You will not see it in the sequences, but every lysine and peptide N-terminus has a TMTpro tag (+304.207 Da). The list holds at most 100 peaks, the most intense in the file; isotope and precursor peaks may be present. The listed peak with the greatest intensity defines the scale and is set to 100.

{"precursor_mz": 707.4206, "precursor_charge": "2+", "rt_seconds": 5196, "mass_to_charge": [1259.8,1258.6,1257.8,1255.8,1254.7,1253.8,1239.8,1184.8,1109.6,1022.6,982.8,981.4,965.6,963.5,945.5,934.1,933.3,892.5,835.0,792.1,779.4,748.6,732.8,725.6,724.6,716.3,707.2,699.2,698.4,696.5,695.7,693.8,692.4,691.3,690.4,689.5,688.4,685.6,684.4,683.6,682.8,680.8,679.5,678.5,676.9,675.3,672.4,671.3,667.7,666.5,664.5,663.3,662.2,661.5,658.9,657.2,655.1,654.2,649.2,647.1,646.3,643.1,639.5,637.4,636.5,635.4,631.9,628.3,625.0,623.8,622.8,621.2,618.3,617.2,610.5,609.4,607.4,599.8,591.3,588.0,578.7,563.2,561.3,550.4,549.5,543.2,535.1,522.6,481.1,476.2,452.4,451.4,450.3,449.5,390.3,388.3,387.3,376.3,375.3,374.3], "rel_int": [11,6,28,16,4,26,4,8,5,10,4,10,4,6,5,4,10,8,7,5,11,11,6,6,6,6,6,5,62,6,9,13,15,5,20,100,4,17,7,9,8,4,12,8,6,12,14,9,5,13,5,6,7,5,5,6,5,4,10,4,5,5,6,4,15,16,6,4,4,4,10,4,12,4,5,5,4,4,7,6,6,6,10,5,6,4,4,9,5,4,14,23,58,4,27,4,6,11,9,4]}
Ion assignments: 451.4 = y1 +K | 609.4 = y3 +SA | 666.5 = y4 +G | 390.3 = y5(2+) +L | 965.6 = y6 +W | 1022.6 = y7 +G | 635.4 = b3 +SGW | 748.6 = b4 +L | 892.5 = b6 +GS | 945.5 = b7-H2O | 607.4 = a3 | 698.4 = prec-H2O(2+)
Putative peptide: SGWLGSAK (confidence 99%)
PTMs: only the fixed ones | Theoretical neutral mass: 1412.8273 Da | Share of listed intensity explained: 19% | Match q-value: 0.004 | Neutral mass: 1412.827 Da

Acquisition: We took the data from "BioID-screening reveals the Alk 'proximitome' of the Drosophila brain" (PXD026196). Species sampled: Drosophila melanogaster. The study maps proteins in proximity to the receptor tyrosine kinase Alk in the Drosophila larval brain by in vivo proximity labelling with BirA*, TurboID and miniTurbo fused to endogenous Alk via CRISPR/Cas9 knock-in. Biotinylated proteins were enriched on streptavidin and quantified by multiplexed TMTpro LC-MS/MS against control brains. The sample: material: larval brain; extract: streptavidin pull-down of biotinylated proteins. The proteins underwent trypsin digestion. These are CID spectra acquired on Orbitrap Fusion Lumos. Fragment masses are of low resolution, good to about 0.5 m/z.